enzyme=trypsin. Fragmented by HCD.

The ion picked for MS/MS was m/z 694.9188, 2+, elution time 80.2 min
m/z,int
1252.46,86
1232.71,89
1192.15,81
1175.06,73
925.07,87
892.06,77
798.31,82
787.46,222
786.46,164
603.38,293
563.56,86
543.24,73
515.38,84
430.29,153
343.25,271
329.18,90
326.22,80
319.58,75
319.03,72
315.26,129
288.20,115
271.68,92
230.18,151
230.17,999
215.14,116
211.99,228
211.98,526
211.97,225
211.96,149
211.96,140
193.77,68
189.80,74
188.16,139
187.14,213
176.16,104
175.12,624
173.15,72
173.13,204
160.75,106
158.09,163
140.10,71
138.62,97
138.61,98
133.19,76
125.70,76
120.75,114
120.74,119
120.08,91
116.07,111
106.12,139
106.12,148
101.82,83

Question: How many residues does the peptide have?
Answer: Its length is 11 residues.

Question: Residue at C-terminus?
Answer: Arginine, i.e. R.

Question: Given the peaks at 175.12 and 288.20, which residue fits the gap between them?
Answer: The gap is 113.08, which matches leucine or isoleucine (L/I), residue mass 113.08.

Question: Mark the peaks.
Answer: 175.12 y1 +R | 288.20 y2 +I | 603.38 y5 +LTT | 343.25 b1 +[TMT6plex]-L | 430.29 b2 +S | 786.46 b6 | 158.09 y1-NH3 | 315.26 a1 | 515.38 a3 | 329.18 int(SIGA) | 230.17 tag ion

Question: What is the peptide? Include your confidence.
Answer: [TMT6plex]-LSIGADLTTIR 99%

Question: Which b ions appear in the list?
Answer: b1, b2 and b6.